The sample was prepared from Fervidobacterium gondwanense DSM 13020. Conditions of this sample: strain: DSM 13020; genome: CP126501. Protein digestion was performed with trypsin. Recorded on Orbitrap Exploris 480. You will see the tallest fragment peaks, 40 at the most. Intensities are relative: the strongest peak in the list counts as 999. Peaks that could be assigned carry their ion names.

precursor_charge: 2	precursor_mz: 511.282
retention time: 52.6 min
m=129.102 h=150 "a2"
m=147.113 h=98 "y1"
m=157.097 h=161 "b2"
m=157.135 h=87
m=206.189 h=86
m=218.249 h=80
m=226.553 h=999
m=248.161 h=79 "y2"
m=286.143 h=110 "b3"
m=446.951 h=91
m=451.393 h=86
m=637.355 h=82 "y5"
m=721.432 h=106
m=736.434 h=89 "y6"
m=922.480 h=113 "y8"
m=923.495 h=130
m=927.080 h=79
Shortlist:
1) VGEVFEITK, probability 99%
Modified residues: none
Elemental formula: C47H76N10O15
Measured neutral mass: 1020.549 Da